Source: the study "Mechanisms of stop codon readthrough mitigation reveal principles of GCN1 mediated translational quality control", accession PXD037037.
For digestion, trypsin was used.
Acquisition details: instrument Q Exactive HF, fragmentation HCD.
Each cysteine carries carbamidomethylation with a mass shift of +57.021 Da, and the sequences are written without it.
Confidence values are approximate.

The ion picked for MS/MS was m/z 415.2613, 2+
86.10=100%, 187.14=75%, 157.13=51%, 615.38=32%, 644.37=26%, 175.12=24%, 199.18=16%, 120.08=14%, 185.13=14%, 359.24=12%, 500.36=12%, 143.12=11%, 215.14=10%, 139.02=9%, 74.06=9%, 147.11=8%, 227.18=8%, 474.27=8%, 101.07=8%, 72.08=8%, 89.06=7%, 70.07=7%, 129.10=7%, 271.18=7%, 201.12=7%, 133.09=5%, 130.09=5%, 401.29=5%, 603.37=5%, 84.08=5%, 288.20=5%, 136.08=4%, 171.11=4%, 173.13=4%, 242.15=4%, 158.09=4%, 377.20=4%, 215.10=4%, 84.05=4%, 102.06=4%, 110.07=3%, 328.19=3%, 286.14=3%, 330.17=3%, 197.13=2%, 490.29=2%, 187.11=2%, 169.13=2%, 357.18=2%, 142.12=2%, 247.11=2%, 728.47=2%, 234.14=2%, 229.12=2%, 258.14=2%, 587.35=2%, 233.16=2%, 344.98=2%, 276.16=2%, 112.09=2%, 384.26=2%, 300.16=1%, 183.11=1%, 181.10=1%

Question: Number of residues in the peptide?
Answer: 7 residues in total.

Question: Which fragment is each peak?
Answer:
- 175.12: y1 +R
- 288.20: y2 +L
- 401.29: y3 +L
- 500.36: y4 +V
- 615.38: y5 +D
- 728.47: y6 +L
- 215.14: b2 +TL
- 330.17: b3 +D
- 158.09: y1-NH3
- 271.18: y2-NH3
- 384.26: y3-NH3
- 197.13: b2-H2O
- 74.06: a1
- 187.14: a2
- 187.11: int. DV-CO
- 199.18: int. LL-CO
- 201.12: int. LD-CO
- 215.10: int. DV
- 227.18: int. LL
- 229.12: int. LD
- 328.19: int. LDV
- 72.08: Imm-V
- 86.10: Imm-L/I
- 112.09: Imm-R-NH3

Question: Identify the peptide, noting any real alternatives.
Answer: TLDVLLR (prob. 99%)